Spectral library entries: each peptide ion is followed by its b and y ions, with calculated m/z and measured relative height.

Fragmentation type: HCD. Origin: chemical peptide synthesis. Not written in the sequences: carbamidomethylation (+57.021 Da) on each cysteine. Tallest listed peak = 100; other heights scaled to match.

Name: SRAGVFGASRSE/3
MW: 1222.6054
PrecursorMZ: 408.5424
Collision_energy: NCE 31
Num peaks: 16
148.0604 3 y1
235.0925 3 y2
244.1404 4 b2
275.1350 3 y5++
315.1775 3 b3
372.1990 24 b4
377.1799 3 y7++
391.1936 5 y3
471.2674 83 b5
478.2256 48 y4
495.2674 1 b10++
549.2627 28 y5
606.2842 100 y6
618.3358 8 b6
675.3573 11 b7
753.3526 8 y7

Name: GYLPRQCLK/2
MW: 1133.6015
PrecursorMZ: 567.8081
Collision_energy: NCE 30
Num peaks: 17
147.1128 19 y1
221.0921 48 b2
260.1969 6 y2
334.1761 10 b3
401.2236 43 y6++
420.2275 3 y3
438.2133 4 b7++
457.7657 36 y7++
539.2973 4 y8++
548.2861 2 y4
587.3300 2 b5
704.3872 3 y5
715.3886 4 b6
801.4399 100 y6
875.4193 18 b7
914.5240 19 y7
988.5033 18 b8

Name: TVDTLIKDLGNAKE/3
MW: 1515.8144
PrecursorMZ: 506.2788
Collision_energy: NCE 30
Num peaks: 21
148.0604 26 y1
201.1234 37 b2
276.1554 17 y2
316.1503 7 b3
347.1925 6 y3
417.1980 2 b4
437.7351 8 y8++
461.2354 3 y4
494.2771 11 y9++
518.2569 12 y5
530.2820 1 b5
550.8192 12 y10++
601.3430 19 y11++
631.3409 8 y6
658.8564 100 y12++
708.3907 13 y13++
746.3679 13 y7
874.4629 18 y8
886.4880 1 b8
987.5469 8 y9
1100.6310 2 y10

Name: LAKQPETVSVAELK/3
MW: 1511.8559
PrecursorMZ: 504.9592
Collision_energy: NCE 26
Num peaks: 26
147.1128 5 y1
185.1284 15 b2
260.1969 14 y2
313.2234 1 b3
323.6921 2 y6++
334.1923 12 b6++
373.2263 5 y7++
384.7162 12 b7++
389.2395 4 y3
434.2504 5 b8++
441.2820 11 b4
460.2766 28 y4
477.7664 5 b9++
536.7979 4 y10++
559.3450 20 y5
600.8271 2 y11++
646.3770 100 y6
664.8746 58 y12++
667.3774 8 b6
700.3932 25 y13++
745.4454 24 y7
768.4250 20 b7
846.4931 26 y8
867.4935 4 b8
1072.5885 20 y10
1200.6471 2 y11

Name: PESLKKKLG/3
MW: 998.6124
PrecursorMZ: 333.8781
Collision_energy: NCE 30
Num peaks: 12
189.1234 30 y2
227.1026 74 b2
287.2078 13 y5++
314.1347 100 b3
317.2183 52 y3
342.2080 11 b6++
343.7498 19 y6++
387.2658 69 y7++
406.2554 13 b7++
445.3133 71 y4
451.7871 55 y8++
573.4083 49 y5

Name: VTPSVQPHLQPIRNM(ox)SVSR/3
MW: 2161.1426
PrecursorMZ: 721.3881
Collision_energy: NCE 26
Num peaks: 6
201.1234 26 b2
775.9146 56 y13++
839.9439 21 y14++
889.4781 9 y15++
932.9941 6 y16++
981.5205 100 y17++

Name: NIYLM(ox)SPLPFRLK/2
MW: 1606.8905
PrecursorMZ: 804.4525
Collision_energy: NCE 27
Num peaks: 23
147.1128 5 y1
228.1343 50 b2
260.1969 3 y2
391.1976 65 b3
416.2980 11 y3
504.2816 21 b4
552.8154 6 y9++
563.3664 2 y4
609.3574 16 y10++
651.3171 13 b5
660.4191 63 y5
674.8577 5 b11++
690.8890 100 y11++
731.3998 5 b12++
738.3491 13 b6
747.4311 10 y12++
870.5560 66 y7
948.4859 10 b8
957.5880 55 y8
1104.6234 48 y9
1217.7075 32 y10
1380.7708 27 y11
1461.7922 2 b12

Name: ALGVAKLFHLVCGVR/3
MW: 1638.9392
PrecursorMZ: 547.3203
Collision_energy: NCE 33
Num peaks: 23
175.1190 19 y1
185.1284 25 b2
242.1499 17 b3
331.2088 3 y3
341.2183 5 b4
420.7291 10 y7++
491.2395 28 y4
494.2633 7 y8++
550.8053 9 y9++
590.3079 42 y5
614.8528 20 y10++
650.3713 47 y11++
653.4344 3 b7
703.3920 38 y6
728.4163 100 y13++
733.4210 2 b14++
784.9583 6 y14++
800.5029 3 b8
840.4509 34 y7
937.5618 4 b9
987.5193 32 y8
1100.6034 17 y9
1228.6984 2 y10

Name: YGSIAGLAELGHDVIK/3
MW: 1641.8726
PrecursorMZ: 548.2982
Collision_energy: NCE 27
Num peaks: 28
147.1128 9 y1
221.0921 32 b2
260.1969 6 y2
306.1792 1 y5++
308.1241 17 b3
334.6899 2 y6++
359.2653 3 y3
391.2320 4 y7++
421.2082 2 b4
455.7533 2 y8++
474.2922 3 y4
491.2718 11 y9++
492.2453 2 b5
547.8138 5 y10++
576.3246 38 y11++
611.3511 6 y5
611.8431 100 y12++
662.3508 2 b7
668.3726 48 y6
711.9012 57 y14++
733.3879 2 b8
740.4119 89 y15++
781.4567 12 y7
862.4305 2 b9
910.4993 14 y8
981.5364 18 y9
1151.6418 8 y11
1222.6790 5 y12

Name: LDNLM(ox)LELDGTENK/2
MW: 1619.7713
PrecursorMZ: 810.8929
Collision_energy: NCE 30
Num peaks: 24
147.1128 13 y1
229.1183 25 b2
261.1557 27 y2
343.1612 80 b3
390.1983 12 y3
456.2453 20 b4
491.2460 10 y4
548.2675 59 y5
583.2739 2 y10++
603.2807 27 b5
639.8159 3 y11++
663.2944 56 y6
716.3647 6 b6
754.3509 2 y13++
776.3785 56 y7
845.4073 10 b7
905.4211 71 y8
958.4914 3 b8
1018.5051 100 y9
1130.5398 6 b10
1165.5405 66 y10
1278.6246 13 y11
1392.6675 7 y12
1507.6945 2 y13